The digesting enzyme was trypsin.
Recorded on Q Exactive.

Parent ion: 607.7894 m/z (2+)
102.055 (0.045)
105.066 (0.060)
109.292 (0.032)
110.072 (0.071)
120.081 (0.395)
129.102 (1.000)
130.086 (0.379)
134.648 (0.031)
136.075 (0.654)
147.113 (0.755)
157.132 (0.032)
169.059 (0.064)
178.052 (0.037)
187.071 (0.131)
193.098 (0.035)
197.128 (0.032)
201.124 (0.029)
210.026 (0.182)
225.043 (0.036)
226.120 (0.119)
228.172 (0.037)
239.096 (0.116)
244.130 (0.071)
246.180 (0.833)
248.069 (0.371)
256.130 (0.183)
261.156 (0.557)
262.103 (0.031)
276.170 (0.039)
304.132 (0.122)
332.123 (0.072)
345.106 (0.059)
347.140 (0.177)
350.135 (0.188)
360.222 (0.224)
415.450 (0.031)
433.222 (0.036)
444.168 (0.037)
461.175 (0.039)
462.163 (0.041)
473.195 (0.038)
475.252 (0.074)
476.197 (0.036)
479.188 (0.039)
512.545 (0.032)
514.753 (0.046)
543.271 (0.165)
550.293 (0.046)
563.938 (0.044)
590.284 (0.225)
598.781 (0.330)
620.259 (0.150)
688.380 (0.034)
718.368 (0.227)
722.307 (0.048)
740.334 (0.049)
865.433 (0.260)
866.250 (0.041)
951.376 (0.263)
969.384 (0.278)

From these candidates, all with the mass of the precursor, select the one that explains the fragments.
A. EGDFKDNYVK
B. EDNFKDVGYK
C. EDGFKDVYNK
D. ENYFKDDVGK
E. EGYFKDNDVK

Select E (EGYFKDNDVK).

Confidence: 0.99
Annotation:
y1-18	129.102
y2	246.180
y1	147.113
immonium Y	136.075
immonium F	120.081
y1-17	130.086
p-18^2	598.781
b8	969.384
b8-18	951.376
y7	865.433
y6	718.368
y5	590.284
b3	350.135
y9^2	543.271
b2	187.071
y4	475.252
b3-18	332.123
int(KD)	244.130
b2-18	169.059
int(DND)	345.106
b6	740.334
b6-18	722.307
y8^2	514.753
a1	102.055
int(FK)	276.170
b4-18	479.188
int(KDND)	473.195
y2-18	228.172
int(DNDV)	444.168
y7^2	433.222
b8-18^2	476.197